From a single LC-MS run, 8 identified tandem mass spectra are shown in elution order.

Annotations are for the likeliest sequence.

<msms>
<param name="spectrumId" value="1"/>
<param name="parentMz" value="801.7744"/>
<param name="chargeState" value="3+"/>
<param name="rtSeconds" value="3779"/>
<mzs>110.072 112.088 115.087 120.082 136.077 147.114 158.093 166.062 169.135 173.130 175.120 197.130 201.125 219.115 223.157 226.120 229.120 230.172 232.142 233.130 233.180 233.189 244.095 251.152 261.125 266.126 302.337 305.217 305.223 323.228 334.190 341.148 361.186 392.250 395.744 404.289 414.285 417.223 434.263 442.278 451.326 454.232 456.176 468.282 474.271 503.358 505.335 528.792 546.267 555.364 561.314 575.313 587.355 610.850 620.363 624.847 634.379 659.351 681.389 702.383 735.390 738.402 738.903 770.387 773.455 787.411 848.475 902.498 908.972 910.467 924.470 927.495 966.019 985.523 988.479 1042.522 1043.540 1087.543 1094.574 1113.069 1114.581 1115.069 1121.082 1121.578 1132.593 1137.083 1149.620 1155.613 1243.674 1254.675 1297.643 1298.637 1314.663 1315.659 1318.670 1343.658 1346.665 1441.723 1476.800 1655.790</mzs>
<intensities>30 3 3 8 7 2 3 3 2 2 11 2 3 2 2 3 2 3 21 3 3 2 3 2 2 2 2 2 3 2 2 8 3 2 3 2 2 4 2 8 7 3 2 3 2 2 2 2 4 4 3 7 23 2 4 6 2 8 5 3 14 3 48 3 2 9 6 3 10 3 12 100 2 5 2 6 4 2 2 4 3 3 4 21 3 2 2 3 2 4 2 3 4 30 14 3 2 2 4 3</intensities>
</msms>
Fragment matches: 175.120 (y1); 232.142 (y2); 361.186 (y3); 474.271 (y4); 587.355 (y5); 702.383 (y6); 927.495 (y8); 1042.522 (y9); 1155.613 (y10); 1254.675 (y11); 985.523 (y17^2+); 434.263 (b1); 634.379 (b3); 395.744 (b4^2+); 1149.620 (b7); 575.313 (b7^2+); 624.847 (b8^2+); 681.389 (b9^2+); 1476.800 (b10); 738.903 (b10^2+); 908.972 (b13^2+); 158.093 (y1-17); 910.467 (y8-17); 773.455 (b4-17); 902.498 (b5-17); 1132.593 (b7-17); 173.130 (internal SI-28); 201.125 (internal SI); 226.120 (internal PQ); 229.120 (internal EV); 244.095 (internal QD); 341.148 (internal DPQ); 454.232 (internal IDPQ); 456.176 (internal DPQD); 112.088 (R-17 immonium); 305.217 (cleaved tag)
Ranked matches:
1. [TMTpro]-ESIRETEVIDPQDLLEGR - 99%
Formula: C96[13C]7H172N26[15N]2O37
Precursor error: +16.6 ppm
Explained intensity: 50%
Bond coverage: 13 of 17
Protein match: Syndecan-4 (Sdc4, O35988)
Order not shown by the fragments: S2-I3, E5-E7, P11-Q12

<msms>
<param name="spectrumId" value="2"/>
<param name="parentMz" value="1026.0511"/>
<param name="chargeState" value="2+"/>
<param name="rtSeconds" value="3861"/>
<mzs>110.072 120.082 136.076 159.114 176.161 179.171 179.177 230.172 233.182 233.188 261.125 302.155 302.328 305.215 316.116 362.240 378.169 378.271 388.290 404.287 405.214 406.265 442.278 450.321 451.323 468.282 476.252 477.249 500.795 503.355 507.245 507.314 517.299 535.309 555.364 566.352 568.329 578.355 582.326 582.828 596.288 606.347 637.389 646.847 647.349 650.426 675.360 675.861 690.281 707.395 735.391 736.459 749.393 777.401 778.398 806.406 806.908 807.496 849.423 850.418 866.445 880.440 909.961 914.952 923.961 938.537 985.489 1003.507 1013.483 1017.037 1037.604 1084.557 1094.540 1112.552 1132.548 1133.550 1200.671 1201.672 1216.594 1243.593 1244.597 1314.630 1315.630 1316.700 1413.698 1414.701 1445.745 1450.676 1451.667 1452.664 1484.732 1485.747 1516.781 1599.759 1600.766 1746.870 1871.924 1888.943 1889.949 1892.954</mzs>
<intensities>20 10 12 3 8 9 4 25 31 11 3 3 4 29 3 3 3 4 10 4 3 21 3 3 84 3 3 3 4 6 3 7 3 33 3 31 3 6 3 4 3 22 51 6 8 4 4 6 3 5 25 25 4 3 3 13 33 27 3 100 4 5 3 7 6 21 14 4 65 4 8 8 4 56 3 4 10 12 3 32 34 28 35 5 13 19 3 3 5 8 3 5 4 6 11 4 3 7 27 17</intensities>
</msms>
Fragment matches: 451.323 (y1); 566.352 (y2); 637.389 (y3); 736.459 (y4); 807.496 (y5); 938.537 (y6); 1037.604 (y7); 1200.671 (y8); 406.265 (b1); 535.309 (b2); 606.347 (b3); 735.391 (b4); 850.418 (b5); 1013.483 (b6); 1112.552 (b7); 1243.593 (b8); 1314.630 (b9); 1413.698 (b10); 1484.732 (b11); 1599.759 (b12); 749.393 (y11-18^2+); 517.299 (b2-18); 1094.540 (b7-18); 378.271 (a1); 507.314 (a2); 578.355 (a3); 707.395 (a4); 985.489 (a6); 1084.557 (a7); 1017.037 (parent-17^2+); 302.155 (internal VMA); 316.116 (internal AED); 378.169 (internal DYV); 136.076 (Y immonium); 305.215 (cleaved tag); 1201.672 (y8 isotope); 1244.597 (b8 isotope); 1315.630 (b9 isotope); 1414.701 (b10 isotope); 1485.747 (b11 isotope); 1600.766 (b12 isotope)
Ranked matches:
1. [TMTpro]-TEAEDYVMAVADK[TMTpro] selected as M+1 - 99%
Formula: C77[13C]14H146N16[15N]4O30S
Explained intensity: 69%
Bond coverage: 12 of 12
Protein match: Microtubule-associated protein 1B (Map1b, P14873)
Order not shown by the fragments: none

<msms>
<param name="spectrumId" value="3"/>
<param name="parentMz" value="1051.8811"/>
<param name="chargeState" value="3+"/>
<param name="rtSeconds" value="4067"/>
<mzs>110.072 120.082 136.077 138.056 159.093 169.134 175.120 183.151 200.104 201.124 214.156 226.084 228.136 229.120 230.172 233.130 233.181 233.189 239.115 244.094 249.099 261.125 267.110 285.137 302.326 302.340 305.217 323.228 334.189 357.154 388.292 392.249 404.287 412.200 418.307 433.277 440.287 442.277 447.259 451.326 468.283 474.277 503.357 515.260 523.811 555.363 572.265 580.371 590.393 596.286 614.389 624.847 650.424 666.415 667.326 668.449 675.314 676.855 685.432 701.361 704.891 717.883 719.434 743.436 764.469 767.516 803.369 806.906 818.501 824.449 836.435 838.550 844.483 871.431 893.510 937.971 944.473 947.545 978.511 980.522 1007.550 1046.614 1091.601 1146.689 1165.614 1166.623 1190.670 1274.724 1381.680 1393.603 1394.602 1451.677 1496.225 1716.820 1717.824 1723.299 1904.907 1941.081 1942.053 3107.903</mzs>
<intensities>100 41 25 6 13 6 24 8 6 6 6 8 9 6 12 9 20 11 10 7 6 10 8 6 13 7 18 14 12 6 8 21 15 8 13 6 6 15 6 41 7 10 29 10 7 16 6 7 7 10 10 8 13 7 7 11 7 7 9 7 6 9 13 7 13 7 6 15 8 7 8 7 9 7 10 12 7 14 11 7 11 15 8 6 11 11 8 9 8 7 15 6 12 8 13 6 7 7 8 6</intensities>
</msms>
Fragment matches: 451.326 (y1); 580.371 (y2); 743.436 (y3); 844.483 (y4); 1007.550 (y5); 1165.614 (y7); 418.307 (b1); 590.393 (b3); 719.434 (b4); 818.501 (b5); 947.545 (b6); 1046.614 (b7); 1274.724 (b9); 836.435 (b12^2+); 110.072 (H immonium); 136.077 (Y immonium); 305.217 (cleaved tag); 1166.623 (y7 isotope)
Ranked matches:
1. [TMTpro]-ITAEVEVVEMHESDISAYTYEK[TMTpro] selected as M+2 - 99%
Formula: C127[13C]14H221N27[15N]4O47S
Explained intensity: 29%
Bond coverage: 14 of 21
Protein match: Solute carrier family 12 member 5 (Slc12a5, Q91V14)
Order not shown by the fragments: T2-A3, V8-E9, M10-E12, S13-I15, S16-A17

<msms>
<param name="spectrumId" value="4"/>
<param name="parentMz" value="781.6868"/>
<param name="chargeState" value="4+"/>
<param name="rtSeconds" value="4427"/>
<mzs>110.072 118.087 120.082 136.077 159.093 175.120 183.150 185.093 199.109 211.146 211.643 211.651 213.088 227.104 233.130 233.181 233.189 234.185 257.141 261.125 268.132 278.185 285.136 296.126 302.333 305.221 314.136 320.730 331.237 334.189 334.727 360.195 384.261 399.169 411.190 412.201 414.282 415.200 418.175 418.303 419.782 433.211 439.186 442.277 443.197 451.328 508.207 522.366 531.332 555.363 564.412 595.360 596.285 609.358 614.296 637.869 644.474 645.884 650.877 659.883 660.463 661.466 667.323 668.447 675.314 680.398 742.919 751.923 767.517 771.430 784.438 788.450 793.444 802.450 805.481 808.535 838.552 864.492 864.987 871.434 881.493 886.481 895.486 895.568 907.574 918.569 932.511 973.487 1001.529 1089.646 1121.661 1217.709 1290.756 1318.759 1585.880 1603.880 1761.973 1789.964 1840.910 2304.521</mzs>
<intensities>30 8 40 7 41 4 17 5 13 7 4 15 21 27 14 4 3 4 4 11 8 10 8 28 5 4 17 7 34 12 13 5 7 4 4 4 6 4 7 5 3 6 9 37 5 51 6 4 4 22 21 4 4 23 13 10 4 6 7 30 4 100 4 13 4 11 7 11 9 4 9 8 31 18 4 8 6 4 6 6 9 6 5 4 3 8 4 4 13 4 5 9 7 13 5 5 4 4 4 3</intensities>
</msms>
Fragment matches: 451.328 (y1); 564.412 (y2); 661.466 (y3); 331.237 (y3^2+); 808.535 (y4); 895.568 (y5); 1121.661 (y7); 1089.646 (b6); 1217.709 (b7); 609.358 (b7^2+); 1318.759 (b8); 659.883 (b8^2+); 751.923 (b10^2+); 1603.880 (b11); 802.450 (b11^2+); 1789.964 (b12); 895.486 (b12^2+); 1001.529 (b14^2+); 650.877 (b8-18^2+); 742.919 (b10-18^2+); 1585.880 (b11-18); 793.444 (b11-18^2+); 886.481 (b12-18^2+); 1290.756 (a8); 1761.973 (a12); 183.150 (internal PL-28); 185.093 (internal PS); 199.109 (internal TP); 211.146 (internal PL); 213.088 (internal PD); 227.104 (internal PE); 296.126 (internal PES-18); 314.136 (internal PES); 399.169 (internal WPD); 439.186 (internal PDPE); 120.082 (F immonium); 159.093 (W immonium)
Ranked matches:
1. [TMTpro]-RLEVTWQTPSTWPDPESFPLK[TMTpro] selected as M+1 - 98%
Formula: C133[13C]14H222N30[15N]4O40
Explained intensity: 58%
Bond coverage: 12 of 20
Protein match: Ciliary neurotrophic factor receptor subunit alpha (Cntfr, O88507)
Order not shown by the fragments: R1-W6, P9-S10, P13-D14, P15-E16

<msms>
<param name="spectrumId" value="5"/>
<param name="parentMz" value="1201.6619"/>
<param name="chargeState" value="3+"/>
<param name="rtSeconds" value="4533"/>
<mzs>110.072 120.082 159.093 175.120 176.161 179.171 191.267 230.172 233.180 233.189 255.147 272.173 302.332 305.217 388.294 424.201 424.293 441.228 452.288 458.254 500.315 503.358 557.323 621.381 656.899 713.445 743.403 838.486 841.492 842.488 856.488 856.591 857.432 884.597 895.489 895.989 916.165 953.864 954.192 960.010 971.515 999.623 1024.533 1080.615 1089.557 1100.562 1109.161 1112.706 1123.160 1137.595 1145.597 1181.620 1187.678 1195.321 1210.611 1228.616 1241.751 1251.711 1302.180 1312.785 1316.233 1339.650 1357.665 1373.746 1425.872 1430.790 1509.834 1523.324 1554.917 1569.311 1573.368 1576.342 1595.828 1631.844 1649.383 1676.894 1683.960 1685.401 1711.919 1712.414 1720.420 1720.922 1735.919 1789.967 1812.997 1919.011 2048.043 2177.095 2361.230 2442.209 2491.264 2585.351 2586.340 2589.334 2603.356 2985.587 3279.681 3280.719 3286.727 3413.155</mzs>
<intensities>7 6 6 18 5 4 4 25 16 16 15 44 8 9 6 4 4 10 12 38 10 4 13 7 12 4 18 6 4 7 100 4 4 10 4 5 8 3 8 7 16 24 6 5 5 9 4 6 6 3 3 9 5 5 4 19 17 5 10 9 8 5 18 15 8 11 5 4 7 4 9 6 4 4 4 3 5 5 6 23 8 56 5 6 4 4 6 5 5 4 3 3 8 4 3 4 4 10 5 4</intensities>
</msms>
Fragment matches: 175.120 (y1); 272.173 (y2); 458.254 (y3); 557.323 (y4); 743.403 (y5); 856.488 (y6); 971.515 (y7); 1100.562 (y8); 1228.616 (y9); 1357.665 (y10); 1789.967 (y11); 895.489 (y11^2+); 1919.011 (y12); 960.010 (y12^2+); 2048.043 (y13); 1024.533 (y13^2+); 2177.095 (y14); 1145.597 (y15^2+); 2361.230 (y16); 2603.356 (y18); 1302.180 (y18^2+); 452.288 (b1); 884.597 (b2); 999.623 (b3); 500.315 (b3^2+); 1112.706 (b4); 1241.751 (b5); 621.381 (b5^2+); 1312.785 (b6); 656.899 (b6^2+); 1425.872 (b7); 713.445 (b7^2+); 1554.917 (b8); 1683.960 (b9); 842.488 (b9^2+); 1812.997 (b10); 1123.160 (b11^2+); 1187.678 (b12^2+); 1251.711 (b13^2+); 1316.233 (b14^2+); 1373.746 (b15^2+); 1523.324 (b17^2+); 255.147 (y2-17); 441.228 (y3-17); 1210.611 (y9-18); 1339.650 (y10-18); 2585.351 (y18-18); 2586.340 (y18-17); 424.293 (a1); 856.591 (a2); 1195.321 (parent-18^3+); 120.082 (F immonium); 159.093 (W immonium); 305.217 (cleaved tag); 895.989 (y11^2+ isotope)
Ranked matches:
1. [TMTpro]-FK[TMTpro]DLEALEEEK[TMTpro]EQEDLWVWPR selected as M+1 - 99%
Formula: C147[13C]21H256N32[15N]6O48
Explained intensity: 64%
Bond coverage: 20 of 20
Protein match: Brevican core protein (Bcan, Q61361)
Order not shown by the fragments: none

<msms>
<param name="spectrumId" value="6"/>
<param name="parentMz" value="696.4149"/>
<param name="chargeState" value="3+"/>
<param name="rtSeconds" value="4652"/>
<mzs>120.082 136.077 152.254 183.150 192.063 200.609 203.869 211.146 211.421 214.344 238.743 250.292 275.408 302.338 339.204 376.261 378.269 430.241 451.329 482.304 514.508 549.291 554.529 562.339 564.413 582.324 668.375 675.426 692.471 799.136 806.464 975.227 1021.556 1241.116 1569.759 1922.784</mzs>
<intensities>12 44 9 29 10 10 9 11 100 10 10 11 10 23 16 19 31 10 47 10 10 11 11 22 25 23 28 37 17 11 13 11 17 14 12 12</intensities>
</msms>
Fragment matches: 451.329 (y1); 564.413 (y2); 692.471 (y3); 376.261 (b1); 562.339 (b2); 675.426 (b3); 806.464 (b4); 1021.556 (b7); 136.077 (Y immonium)
Ranked matches:
1. [TMTpro]-AWLMASGYPLQLK[TMTpro] selected as M+1 - 99%
Formula: C86[13C]14H158N18[15N]4O23S
Explained intensity: 34%
Bond coverage: 8 of 12
Protein match: SURP and G-patch domain-containing protein 2 (Sugp2, Q8CH09)
Order not shown by the fragments: A5-G7, Y8-L10

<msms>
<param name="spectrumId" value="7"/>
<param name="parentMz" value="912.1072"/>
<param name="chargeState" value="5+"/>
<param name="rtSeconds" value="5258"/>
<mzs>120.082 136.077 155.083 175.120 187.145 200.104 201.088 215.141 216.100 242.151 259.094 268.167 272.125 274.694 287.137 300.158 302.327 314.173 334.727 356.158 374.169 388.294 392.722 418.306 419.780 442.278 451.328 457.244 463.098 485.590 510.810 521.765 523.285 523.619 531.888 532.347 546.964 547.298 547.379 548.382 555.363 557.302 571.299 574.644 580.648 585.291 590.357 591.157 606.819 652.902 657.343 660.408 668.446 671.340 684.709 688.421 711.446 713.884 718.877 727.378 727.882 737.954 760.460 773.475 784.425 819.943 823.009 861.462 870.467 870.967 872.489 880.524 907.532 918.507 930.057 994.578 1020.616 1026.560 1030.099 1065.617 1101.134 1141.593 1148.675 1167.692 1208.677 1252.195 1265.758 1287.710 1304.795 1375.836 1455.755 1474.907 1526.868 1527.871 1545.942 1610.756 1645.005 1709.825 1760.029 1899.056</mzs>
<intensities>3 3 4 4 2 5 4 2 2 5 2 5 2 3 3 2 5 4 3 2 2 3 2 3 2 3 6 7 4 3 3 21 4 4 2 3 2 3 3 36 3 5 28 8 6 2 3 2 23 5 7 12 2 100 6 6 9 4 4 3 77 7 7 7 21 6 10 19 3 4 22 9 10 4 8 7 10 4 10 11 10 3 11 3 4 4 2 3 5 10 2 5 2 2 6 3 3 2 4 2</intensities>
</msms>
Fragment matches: 175.120 (y1); 660.408 (y6); 872.489 (y8); 1304.795 (y9); 652.902 (y9^2+); 1375.836 (y10); 688.421 (y10^2+); 1474.907 (y11); 737.954 (y11^2+); 1545.942 (y12); 773.475 (y12^2+); 1645.005 (y13); 823.009 (y13^2+); 1760.029 (y14); 880.524 (y14^2+); 930.057 (y15^2+); 994.578 (y16^2+); 1030.099 (y17^2+); 1065.617 (y18^2+); 1101.134 (y19^2+); 1208.677 (y21^2+); 1252.195 (y22^2+); 1287.710 (y23^2+); 532.347 (b2); 392.722 (b4^2+); 457.244 (b5^2+); 521.765 (b6^2+); 1141.593 (b7); 571.299 (b7^2+); 606.819 (b8^2+); 671.340 (b9^2+); 727.882 (b10^2+); 819.943 (b12^2+); 870.467 (b13^2+); 1026.560 (b16^2+); 1455.755 (b25^2+); 718.877 (b10-18^2+); 861.462 (b13-18^2+); 187.145 (internal TL-28); 200.104 (internal QA); 201.088 (internal AE); 215.141 (internal TL); 216.100 (internal SQ); 242.151 (internal LQ); 259.094 (internal EE); 272.125 (internal AAE); 287.137 (internal QAS); 300.158 (internal EVA); 314.173 (internal AEL); 374.169 (internal QASS); 585.291 (internal PDLTSA); 870.967 (b13^2+ isotope)
Ranked matches:
1. [TMTpro]-QVHDEEVAELLATLQASSQAAAEVDVAVAK[TMTpro]PDLTSALR selected as M+2 - 98%
Formula: C185[13C]14H331N49[15N]4O67
Explained intensity: 68%
Bond coverage: 27 of 37
Protein match: Alpha-internexin (Ina, P46660)
Order not shown by the fragments: Q1-V2, H3-D4, L11-A12, L14-Q15, S18-Q19, P31-D32, L33-L37

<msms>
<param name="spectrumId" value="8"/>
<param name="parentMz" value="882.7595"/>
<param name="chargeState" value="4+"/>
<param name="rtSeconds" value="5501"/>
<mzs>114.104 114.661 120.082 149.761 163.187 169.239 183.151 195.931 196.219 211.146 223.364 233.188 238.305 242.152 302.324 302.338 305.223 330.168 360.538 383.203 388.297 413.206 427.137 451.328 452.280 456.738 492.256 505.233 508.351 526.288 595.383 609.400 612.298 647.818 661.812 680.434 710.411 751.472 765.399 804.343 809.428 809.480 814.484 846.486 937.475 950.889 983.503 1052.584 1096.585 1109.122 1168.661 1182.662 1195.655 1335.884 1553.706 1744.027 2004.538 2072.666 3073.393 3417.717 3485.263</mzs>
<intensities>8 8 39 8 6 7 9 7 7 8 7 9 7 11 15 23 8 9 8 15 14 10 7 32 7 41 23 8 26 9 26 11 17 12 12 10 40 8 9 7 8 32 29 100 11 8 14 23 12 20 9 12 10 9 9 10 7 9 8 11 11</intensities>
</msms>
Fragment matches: 451.328 (y1); 508.351 (y2); 595.383 (y3); 710.411 (y4); 809.480 (y5); 765.399 (b4); 983.503 (b6); 1096.585 (b7); 846.486 (b9^2+); 1052.584 (b13^2+); 1109.122 (b14^2+); 1182.662 (b15^2+); 1195.655 (b8-64); 242.152 (internal LQ); 330.168 (internal TDL); 413.206 (internal PVTD); 120.082 (F immonium)
Ranked matches:
1. [TMTpro]-M[Oxidation]ANQFALYK[TMTpro]PVTDLFLQLVDSGK[TMTpro] selected as M+1 - 95%
Formula: C144[13C]21H263N31[15N]6O44S
Explained intensity: 46%
Bond coverage: 12 of 22
Protein match: Leucine-rich PPR motif-containing protein, mitochondrial (Lrpprc, Q6PB66)
Order not shown by the fragments: M1-Q4, F5-A6, Y8-K9, P10-D13, L16-L18

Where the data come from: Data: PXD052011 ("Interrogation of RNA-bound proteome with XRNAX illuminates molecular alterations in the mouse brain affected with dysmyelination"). The sample under study is from Mus musculus. Trizol phase separation; XRNAX interphase extraction after 254 nm UV crosslinking, silica purification, RNase A; trypsin digestion, on-column TMT labelling, high-pH fractionation; nano-LC PepMap C18, Q Exactive HF-X, HCD, data-dependent acquisition. Experimental condition: material: whole brain. Digestion protease: trypsin. The measurements used Q Exactive HF-X as the mass spectrometer and HCD for fragmentation.